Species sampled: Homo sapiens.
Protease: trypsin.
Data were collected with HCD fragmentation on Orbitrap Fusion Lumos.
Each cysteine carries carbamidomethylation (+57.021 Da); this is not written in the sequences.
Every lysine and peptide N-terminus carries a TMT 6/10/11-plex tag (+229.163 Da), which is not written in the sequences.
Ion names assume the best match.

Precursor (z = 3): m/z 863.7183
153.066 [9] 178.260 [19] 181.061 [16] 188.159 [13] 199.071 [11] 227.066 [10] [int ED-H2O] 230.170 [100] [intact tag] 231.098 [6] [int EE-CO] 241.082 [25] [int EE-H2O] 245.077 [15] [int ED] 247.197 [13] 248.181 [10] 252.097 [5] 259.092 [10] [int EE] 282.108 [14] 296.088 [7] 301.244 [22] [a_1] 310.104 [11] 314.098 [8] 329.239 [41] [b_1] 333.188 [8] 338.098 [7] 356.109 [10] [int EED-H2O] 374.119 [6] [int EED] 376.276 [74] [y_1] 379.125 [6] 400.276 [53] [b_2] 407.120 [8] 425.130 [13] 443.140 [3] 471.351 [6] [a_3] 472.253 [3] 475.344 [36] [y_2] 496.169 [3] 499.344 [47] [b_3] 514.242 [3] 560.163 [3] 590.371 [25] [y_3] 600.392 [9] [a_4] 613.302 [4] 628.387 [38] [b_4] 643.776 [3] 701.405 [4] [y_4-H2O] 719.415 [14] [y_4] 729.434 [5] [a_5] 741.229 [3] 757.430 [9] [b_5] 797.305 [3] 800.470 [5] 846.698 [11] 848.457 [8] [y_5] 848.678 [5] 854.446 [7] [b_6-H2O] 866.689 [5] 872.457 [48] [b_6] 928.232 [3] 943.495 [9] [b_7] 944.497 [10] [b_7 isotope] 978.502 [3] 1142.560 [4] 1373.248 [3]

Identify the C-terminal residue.
K = lysine.

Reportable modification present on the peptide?
Yes, it has phosphorylation on S9.

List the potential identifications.
VAVEEDAES(ph)EDEEEEDVK, 0.99

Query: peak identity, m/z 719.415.
The signal at m/z 719.415 corresponds to y_4, namely the last 4 residues (EDVK), charge 1+.